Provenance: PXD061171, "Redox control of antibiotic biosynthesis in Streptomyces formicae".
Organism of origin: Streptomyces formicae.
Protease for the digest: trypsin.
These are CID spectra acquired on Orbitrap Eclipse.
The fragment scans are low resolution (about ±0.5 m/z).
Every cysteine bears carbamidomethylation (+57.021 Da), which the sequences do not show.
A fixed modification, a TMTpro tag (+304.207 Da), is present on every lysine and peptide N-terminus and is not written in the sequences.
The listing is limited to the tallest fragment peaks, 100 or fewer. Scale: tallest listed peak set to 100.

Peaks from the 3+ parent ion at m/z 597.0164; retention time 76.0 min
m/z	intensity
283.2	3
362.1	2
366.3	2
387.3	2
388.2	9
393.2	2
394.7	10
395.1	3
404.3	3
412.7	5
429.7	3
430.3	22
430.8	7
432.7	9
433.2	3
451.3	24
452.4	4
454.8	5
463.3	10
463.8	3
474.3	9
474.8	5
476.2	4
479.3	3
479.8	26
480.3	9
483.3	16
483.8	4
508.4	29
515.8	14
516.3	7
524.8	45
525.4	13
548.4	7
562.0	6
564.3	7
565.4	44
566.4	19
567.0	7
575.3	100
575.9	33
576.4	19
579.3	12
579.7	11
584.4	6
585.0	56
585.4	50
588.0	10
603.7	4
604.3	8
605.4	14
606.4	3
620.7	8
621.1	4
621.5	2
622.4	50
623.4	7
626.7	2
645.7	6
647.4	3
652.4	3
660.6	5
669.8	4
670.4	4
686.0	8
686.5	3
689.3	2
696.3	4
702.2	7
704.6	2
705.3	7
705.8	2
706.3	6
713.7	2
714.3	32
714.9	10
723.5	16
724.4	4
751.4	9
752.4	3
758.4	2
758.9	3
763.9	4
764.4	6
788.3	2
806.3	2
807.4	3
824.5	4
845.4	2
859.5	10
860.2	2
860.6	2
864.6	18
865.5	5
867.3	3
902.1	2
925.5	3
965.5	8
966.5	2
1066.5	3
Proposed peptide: ADIFITTTGNK (65%); alternatively ADLFITTTGNK (30%)
The sequence fits with Ile and with Leu.
Precursor neutral mass: 1788.027 Da
Labelled peaks, taking the likeliest candidate: {"y5++": 412.7, "b5++": 432.7, "y1": 451.3, "y1 isotope": 452.4, "y6++ or a2": 463.3, "b6-H2O++ or b2-NH3": 474.3, "b6++": 483.3, "b7-H2O++": 524.8, "y2-NH3": 548.4, "y2": 565.4, "y2 isotope": 566.4, "b8-H2O++": 575.3, "y3-NH3": 605.4, "y3-NH3 isotope": 606.4, "y3": 622.4, "y3 isotope": 623.4, "y4": 723.5, "y4 isotope": 724.4, "b4": 751.4, "b4 isotope": 752.4, "y5": 824.5, "b5": 864.6, "b5 isotope": 865.5, "y6": 925.5, "b6": 965.5, "b6 isotope": 966.5}